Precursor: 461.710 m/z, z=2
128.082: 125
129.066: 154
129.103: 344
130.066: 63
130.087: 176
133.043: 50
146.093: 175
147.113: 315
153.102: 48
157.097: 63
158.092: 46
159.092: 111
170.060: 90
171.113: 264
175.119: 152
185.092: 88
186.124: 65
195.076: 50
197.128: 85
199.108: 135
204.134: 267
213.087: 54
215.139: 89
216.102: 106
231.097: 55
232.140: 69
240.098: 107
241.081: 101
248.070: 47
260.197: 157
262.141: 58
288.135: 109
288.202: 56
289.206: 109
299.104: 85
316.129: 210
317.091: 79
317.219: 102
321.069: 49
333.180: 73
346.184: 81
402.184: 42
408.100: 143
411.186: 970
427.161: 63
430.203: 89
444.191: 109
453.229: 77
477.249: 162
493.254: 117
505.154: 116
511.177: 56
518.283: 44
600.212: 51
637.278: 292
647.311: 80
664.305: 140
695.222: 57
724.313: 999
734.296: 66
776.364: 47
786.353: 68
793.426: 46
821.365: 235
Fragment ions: y1 +K 147.113 | y2 +G 204.134 | y3 +I 317.219 | y4 +C(cam) 477.249 | y5 +C(cam) 637.278 | y6 +S 724.313 | y7 +P 821.365 | y7²⁺ 411.186 | b2 +TP 199.108 | y1-H2O 129.103 | y1-NH3 130.087 | y2-H2O 186.124 | y7-H2O²⁺ 402.184 | a2 171.113 | internal-PS-CO 157.097 | internal-PS 185.092 | internal-SC(cam) 248.070 | internal-C(cam)C(cam) 321.069 | internal-SC(cam)C(cam) 408.100 | internal-PSC(cam)C(cam) 505.154 | immonium C(cam) 133.043
Candidate: TPSC(cam)C(cam)IGK (confidence 99%)
Modified residues: carbamidomethylation on C4 and carbamidomethylation on C5
Monoisotopic mass: 921.4048 Da
Share of listed intensity explained: 56%
Order not shown by the fragments: none

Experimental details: The sample analysed here came from Moorella thermoacetica ATCC 39073. Experimental condition: strain: ATCC 39073. Proteolysis was carried out with trypsin. Instrument and fragmentation method: Orbitrap Fusion Lumos, HCD.